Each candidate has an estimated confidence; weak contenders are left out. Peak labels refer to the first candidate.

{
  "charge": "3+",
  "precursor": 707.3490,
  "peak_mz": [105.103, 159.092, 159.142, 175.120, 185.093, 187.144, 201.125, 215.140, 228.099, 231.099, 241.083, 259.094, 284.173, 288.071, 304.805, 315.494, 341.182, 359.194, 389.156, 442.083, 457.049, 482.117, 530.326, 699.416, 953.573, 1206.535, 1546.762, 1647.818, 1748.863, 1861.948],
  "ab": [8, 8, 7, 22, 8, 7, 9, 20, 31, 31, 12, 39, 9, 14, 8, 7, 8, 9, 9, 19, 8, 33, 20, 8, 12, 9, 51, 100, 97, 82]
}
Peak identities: immonium W (159.09); y1 (175.12); int. LT-CO (187.14); int. LT (215.14); a2 (231.10); b2-H2O (241.08); b2 (259.09); y4 (530.33); y12 (1546.76); y13 (1647.82); y14 (1748.86); y15 (1861.95)
Hits:
- EELTTMIERGEWDELLR - 90%
PTMs: none
Formula: C91H146N24O32S
Calculated monoisotopic mass: 2119.0256 Da
Mass error: -0.2 ppm
Matched intensity: 70%
Source protein: Mannose-6-phosphate isomerase ManA (manA, O31646)
Location: 138-154
Taxon: Bacillus subtilis

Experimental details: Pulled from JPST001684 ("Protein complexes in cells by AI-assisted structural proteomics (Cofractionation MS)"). The sample material stems from Bacillus subtilis subsp. subtilis str. 168. Conditions of this sample: strain: 168. The digest was prepared with trypsin. Spectra from Q Exactive.